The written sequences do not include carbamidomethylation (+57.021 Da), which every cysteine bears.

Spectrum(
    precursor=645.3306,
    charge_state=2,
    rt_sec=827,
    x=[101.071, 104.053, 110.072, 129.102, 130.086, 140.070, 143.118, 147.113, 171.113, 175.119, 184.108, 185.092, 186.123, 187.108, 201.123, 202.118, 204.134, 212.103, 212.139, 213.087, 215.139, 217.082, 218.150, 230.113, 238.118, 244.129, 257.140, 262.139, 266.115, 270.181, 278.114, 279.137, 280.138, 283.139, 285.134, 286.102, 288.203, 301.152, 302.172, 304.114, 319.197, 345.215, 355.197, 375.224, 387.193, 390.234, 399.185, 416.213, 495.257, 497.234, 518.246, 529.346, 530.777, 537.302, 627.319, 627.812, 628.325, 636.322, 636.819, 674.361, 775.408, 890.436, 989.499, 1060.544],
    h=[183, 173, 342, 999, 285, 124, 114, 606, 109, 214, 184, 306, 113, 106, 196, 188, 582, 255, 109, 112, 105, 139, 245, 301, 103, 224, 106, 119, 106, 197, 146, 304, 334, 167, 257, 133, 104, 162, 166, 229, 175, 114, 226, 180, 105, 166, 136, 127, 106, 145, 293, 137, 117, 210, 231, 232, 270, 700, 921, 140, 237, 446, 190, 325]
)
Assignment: QTAVDTHFATAK, probability 99%
Formula: C56H88N16O19
Calculated monoisotopic mass: 1288.6412 Da
Explained intensity: 61%
Bond coverage: 10 of 11
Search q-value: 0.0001
Precursor neutral mass: 1288.647 Da
Peak annotations:
129.102,y(1)-H2O
636.819,prec-NH3++
636.322,prec-H2O++
147.113,y(1)
890.436,y(8)
110.072,Imm-H
1060.544,y(10)
230.113,b(2)
130.086,y(1)-NH3
285.134,HF internal
212.103,b(2)-H2O
218.150,y(2)
775.408,y(7)
244.129,ATA internal
537.302,y(5)
201.123,y(2)-NH3
989.499,y(9)
202.118,a(2)
101.071,a(1)
319.197,y(3)
283.139,b(3)-H2O
302.172,y(3)-NH3
390.234,y(4)
301.152,b(3)
497.234,b(5)-H2O
674.361,y(6)
217.082,DT internal
530.777,y(10)++
143.118,AV-CO internal
213.087,b(2)-NH3
171.113,AV internal
257.140,HF-CO internal
495.257,y(9)++

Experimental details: Organism(s): Arabidopsis thaliana. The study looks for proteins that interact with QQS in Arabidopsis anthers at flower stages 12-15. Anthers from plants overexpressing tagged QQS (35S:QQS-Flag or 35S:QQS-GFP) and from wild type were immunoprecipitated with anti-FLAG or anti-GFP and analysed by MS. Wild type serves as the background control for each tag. The proteins underwent trypsin digestion. The spectra come from LTQ, and fragmentation was by HCD.